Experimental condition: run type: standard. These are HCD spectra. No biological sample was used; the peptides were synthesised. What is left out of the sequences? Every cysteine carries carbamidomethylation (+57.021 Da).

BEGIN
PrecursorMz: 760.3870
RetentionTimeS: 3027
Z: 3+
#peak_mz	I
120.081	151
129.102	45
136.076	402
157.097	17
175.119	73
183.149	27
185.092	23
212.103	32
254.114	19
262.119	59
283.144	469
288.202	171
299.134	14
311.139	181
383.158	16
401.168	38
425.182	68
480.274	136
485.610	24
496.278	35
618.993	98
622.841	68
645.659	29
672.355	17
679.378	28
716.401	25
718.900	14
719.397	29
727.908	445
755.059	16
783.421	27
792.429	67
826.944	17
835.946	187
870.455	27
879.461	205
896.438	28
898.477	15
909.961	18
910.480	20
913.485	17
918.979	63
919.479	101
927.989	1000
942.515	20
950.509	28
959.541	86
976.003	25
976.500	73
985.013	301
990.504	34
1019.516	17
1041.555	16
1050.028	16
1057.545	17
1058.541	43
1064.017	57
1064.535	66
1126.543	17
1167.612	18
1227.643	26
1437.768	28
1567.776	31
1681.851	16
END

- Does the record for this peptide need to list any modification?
  No reportable modification.

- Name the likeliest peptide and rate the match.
    YFNPSSEPLGLDSRLWELR, 0.99

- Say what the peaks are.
  120.081  imm(F)
136.076  imm(Y)
157.097  int PS-CO
175.119  y1
185.092  int PS
212.103  int NP
262.119  int FN
283.144  a2
288.202  y2
299.134  int NPS
311.139  b2
401.168  int PSSE
425.182  b3
480.274  y7++
496.278  int PLGLD
618.993  y16+++
622.841  y10++
679.378  y11++
718.900  y12-H2O++
719.397  y12-NH3++
727.908  y12++
783.421  y13-H2O++
792.429  y13++
826.944  y14-H2O++
835.946  y14++
870.455  y15-H2O++
879.461  y15++
918.979  y16-H2O++
919.479  y16-NH3++
927.989  y16++
942.515  y7-NH3
959.541  y7
976.003  y17-H2O++
976.500  y17-NH3++
985.013  y17++
1050.028  y18-NH3++
1057.545  y8-NH3
1058.541  y18++
1227.643  y10-NH3